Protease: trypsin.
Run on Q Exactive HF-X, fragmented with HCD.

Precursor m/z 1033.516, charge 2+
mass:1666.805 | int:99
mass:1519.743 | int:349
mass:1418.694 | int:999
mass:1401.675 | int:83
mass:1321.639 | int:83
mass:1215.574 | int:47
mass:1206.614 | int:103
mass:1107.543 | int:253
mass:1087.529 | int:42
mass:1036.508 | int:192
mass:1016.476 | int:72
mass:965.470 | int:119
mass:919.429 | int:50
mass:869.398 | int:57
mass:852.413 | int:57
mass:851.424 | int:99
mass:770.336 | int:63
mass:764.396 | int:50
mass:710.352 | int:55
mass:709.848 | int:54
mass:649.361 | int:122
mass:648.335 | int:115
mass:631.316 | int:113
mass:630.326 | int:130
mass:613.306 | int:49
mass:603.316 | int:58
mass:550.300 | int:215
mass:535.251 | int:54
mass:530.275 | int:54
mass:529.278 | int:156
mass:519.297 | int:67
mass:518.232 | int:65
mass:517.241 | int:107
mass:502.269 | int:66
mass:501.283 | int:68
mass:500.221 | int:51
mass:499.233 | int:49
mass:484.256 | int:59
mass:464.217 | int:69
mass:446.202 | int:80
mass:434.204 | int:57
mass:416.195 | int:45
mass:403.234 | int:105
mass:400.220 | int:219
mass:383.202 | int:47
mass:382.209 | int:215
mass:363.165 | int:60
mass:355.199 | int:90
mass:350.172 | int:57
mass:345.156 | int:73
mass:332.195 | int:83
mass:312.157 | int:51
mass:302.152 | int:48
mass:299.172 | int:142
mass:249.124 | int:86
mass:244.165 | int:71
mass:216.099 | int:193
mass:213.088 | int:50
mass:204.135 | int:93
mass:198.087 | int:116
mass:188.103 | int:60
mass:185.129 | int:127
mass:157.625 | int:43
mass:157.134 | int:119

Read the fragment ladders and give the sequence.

A precursor at m/z 1033.516 with charge 2+ means a neutral mass of 2065.017 Da.

y series, C-terminal end first, starting from the mass of water plus a proton (19.018):
y2 204.135: +185.117 = tentatively G + K, order unknown
y3 332.195: +128.060 = Q
y4 403.234: +71.039 = A
y5 550.300: +147.066 = F
y7 764.396: +214.096 = tentatively D + V, order unknown
y8 851.424: +87.028 = S
y9 965.470: +114.046 = N
y10 1036.508: +71.038 = A
y11 1107.543: +71.035 = A
y12 1206.614: +99.071 = V
y13 1321.639: +115.025 = D
y14 1418.694: +97.055 = P
y15 1519.743: +101.049 = T
y16 1666.805: +147.062 = F
Taking the last y ion from MH+ leaves 399.22 = an unassigned stretch

b ladder, starting at 1.007 for a proton, read from the N-terminus:
b2 185.129: +184.122 = tentatively A + L/I, order unknown
b3 299.172: +114.043 = N
b4 400.220: +101.048 = T
b6 648.335: +248.115 = tentatively F + T, order unknown

So far the sequence reads [184.122]NTFTPDVAANS[214.096]FAQ[185.117], with masses in place of the unread parts.

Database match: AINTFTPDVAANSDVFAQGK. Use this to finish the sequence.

The gap of 184.122 is AI, calculated 184.121.
The gap of 214.096 is DV, calculated 214.095.
The gap of 185.117 is GK, calculated 185.116.
Total: 2065.012 Da calculated, 2065.017 Da from the precursor.

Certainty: high, 99%
Matched peaks: {"204.135": "y2 +GK", "332.195": "y3 +Q", "403.234": "y4 +A", "550.300": "y5 +F", "764.396": "y7 +DV", "851.424": "y8 +S", "965.470": "y9 +N", "1036.508": "y10 +A", "1107.543": "y11 +A", "1206.614": "y12 +V", "1321.639": "y13 +D", "1418.694": "y14 +P", "709.848": "y14(2+)", "1519.743": "y15 +T", "1666.805": "y16 +F", "185.129": "b2 +AI", "299.172": "b3 +N", "400.220": "b4 +T", "648.335": "b6 +FT", "1401.675": "y14-NH3", "382.209": "b4-H2O", "529.278": "b5-H2O", "630.326": "b6-H2O", "631.316": "b6-NH3", "157.134": "a2", "188.103": "NT-CO internal", "198.087": "NT-H2O internal", "213.088": "PD internal", "216.099": "NT internal", "249.124": "TF internal", "312.157": "PDV internal", "345.156": "NTF-H2O internal", "350.172": "TFT internal", "363.165": "NTF internal", "464.217": "NTFT internal", "710.352": "y14(2+)+i"}